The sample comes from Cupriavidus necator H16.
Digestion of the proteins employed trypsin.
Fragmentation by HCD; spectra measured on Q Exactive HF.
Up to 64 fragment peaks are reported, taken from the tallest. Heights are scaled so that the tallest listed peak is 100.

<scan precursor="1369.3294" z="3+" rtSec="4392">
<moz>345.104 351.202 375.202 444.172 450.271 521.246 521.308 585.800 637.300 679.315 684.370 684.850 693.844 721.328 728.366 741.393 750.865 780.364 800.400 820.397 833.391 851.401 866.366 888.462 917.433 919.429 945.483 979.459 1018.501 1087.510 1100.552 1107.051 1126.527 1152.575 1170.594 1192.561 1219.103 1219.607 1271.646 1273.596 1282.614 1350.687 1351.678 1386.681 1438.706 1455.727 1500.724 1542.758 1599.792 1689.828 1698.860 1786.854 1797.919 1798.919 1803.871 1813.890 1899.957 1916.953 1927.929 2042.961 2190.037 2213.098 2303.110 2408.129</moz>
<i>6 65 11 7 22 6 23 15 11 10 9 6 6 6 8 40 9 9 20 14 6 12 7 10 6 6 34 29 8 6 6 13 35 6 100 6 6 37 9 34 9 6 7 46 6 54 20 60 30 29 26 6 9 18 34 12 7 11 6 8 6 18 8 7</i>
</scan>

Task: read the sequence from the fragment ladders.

The precursor at m/z 1369.3294 with charge 3+ has a neutral mass of 4104.966 Da.

y series (read from the C-terminus; start 19.018, water plus a proton):
y 351.202: +332.184 = an open gap
y 450.271: +99.069 = V
y 521.308: +71.037 = A
y 684.370: +163.062 = Y
y 741.393: +57.023 = G
y 888.462: +147.069 = F
y 945.483: +57.021 = G
y 1170.594: +225.111 = a gap, perhaps P + Q
y 1271.646: +101.052 = T
y 1455.727: +184.081 = a gap, perhaps P + S
y 1542.758: +87.031 = S
y 1689.828: +147.070 = F
y 1803.871: +114.043 = N
y 1916.953: +113.082 = L/I
y 2408.129: +491.176 = an open gap
From the last y ion up to MH+: 1697.84 = an open gap

In the b series, reading runs from the N-terminus and begins at a proton (1.007):
b 521.246: +520.239 = an open gap
b 679.315: +158.069 = a gap, perhaps A + S, or G + T
b 780.364: +101.049 = T
b 851.401: +71.037 = A
b 979.459: +128.058 = Q
b 1126.527: +147.068 = F
b 1273.596: +147.069 = F
b 1386.681: +113.085 = L/I
b 1500.724: +114.043 = N
b 1599.792: +99.068 = V
b 1698.860: +99.068 = V
b 1813.890: +115.030 = D
b 1927.929: +114.039 = N
b 2042.961: +115.032 = D
b 2190.037: +147.076 = F
b 2303.110: +113.073 = L/I

So far the sequence reads (520.239 Da)(158.069 Da)TAQFFLNVVDNDFLNFS(184.081 Da)T(225.111 Da)GFGYAV(332.184 Da), with masses in place of the unread parts. Read L as L or I.

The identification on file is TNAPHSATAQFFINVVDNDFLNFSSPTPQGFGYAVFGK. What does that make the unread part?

The gap of 520.239 is TNAPH, calculated 520.239.
The gap of 158.069 is SA, calculated 158.069.
The gap of 184.081 is SP, calculated 184.085.
The gap of 225.111 is PQ, calculated 225.111.
The gap of 332.184 is FGK, calculated 332.185.
Whole peptide: calculated 4104.965 Da, measured 4104.966.

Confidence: firm
Assignments:
internal DND: 345.104
y3: 351.202
internal FIN: 375.202
internal VDND: 444.172
y4: 450.271
b5: 521.246
y5: 521.308
y11^2: 585.800
b12^2: 637.300
b7: 679.315
y6: 684.370
y13^2: 684.850
b13^2: 693.844
y14^2: 728.366
y7: 741.393
b14^2: 750.865
b8: 780.364
b15^2: 800.400
b9-H2O: 833.391
b9: 851.401
y8: 888.462
y9: 945.483
b10: 979.459
b11: 1126.527
y11: 1170.594
y12: 1271.646
b12: 1273.596
b23^2: 1282.614
y13-H2O: 1350.687
y13-NH3: 1351.678
b13: 1386.681
y14-NH3: 1438.706
y14: 1455.727
b14: 1500.724
y15: 1542.758
b15: 1599.792
y16: 1689.828
b16: 1698.860
y17-NH3: 1786.854
y17: 1803.871
b17: 1813.890
y18: 1916.953
b18: 1927.929
b19: 2042.961
b20: 2190.037
b21: 2303.110
y22: 2408.129